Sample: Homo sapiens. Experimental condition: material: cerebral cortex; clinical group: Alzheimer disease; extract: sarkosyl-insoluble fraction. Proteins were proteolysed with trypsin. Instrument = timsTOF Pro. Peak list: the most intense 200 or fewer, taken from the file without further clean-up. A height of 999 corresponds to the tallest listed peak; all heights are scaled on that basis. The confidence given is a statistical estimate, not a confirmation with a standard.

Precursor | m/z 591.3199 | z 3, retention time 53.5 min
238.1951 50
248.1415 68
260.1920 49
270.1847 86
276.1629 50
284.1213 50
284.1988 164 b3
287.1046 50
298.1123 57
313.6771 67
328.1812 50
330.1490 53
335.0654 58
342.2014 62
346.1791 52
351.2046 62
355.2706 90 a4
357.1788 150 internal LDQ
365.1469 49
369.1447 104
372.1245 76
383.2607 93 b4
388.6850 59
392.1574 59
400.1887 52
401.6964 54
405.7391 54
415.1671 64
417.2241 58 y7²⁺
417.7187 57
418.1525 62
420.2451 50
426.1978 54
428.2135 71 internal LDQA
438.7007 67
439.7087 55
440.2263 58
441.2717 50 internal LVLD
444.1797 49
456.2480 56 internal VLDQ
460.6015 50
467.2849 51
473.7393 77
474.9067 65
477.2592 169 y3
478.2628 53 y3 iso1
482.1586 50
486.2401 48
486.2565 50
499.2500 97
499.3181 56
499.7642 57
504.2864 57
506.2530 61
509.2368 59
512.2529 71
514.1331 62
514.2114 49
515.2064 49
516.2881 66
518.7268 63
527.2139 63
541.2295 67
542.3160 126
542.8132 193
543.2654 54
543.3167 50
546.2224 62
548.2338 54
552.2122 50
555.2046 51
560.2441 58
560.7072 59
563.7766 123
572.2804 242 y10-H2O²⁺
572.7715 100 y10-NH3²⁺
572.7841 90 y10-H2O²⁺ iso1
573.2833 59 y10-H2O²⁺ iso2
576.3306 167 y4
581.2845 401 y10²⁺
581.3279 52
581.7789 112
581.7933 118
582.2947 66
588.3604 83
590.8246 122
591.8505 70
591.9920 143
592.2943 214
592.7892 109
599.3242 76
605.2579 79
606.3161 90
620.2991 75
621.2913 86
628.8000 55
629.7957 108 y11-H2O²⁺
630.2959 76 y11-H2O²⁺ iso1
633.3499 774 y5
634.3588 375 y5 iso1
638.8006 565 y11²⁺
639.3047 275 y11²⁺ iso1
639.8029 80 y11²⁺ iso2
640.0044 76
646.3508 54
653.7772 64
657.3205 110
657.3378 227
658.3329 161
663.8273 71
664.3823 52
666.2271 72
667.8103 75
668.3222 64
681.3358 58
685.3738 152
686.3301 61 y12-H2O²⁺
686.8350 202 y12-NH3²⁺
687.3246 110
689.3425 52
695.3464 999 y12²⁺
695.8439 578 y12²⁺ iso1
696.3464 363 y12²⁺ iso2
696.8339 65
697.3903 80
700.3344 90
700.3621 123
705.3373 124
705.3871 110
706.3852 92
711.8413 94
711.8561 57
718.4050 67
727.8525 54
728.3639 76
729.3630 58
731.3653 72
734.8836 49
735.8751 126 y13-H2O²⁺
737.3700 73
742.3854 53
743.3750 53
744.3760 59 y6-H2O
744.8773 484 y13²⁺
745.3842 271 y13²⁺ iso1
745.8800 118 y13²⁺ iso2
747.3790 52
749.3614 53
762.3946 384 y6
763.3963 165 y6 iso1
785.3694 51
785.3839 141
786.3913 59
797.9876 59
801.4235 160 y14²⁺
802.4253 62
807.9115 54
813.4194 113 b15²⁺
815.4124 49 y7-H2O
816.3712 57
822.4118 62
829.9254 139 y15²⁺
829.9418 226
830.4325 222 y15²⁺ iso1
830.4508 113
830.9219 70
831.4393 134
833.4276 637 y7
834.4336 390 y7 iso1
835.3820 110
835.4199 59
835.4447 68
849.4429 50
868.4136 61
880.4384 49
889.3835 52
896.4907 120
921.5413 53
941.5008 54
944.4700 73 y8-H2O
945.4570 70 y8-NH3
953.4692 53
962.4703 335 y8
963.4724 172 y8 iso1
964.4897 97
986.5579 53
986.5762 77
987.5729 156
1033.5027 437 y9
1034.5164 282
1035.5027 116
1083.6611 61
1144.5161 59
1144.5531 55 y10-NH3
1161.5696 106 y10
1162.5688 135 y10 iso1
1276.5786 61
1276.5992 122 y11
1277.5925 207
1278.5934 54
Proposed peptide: LGLVLDQAEAEGVC(+71.04)RK
Confidence in the match: 99%
Not ruled out: none
Molecular formula: C75H130N22O25S | Calculated mass: 1770.9298 Da | Precursor error: +4.5 ppm | Matched intensity: 49% | Cleavages seen: 14 of 15 | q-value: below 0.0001 | Source protein: Calcyphosin (CAPS, Q13938) | Protein positions: 139-154 | Organism: Homo sapiens | Observed mass: 1770.938 Da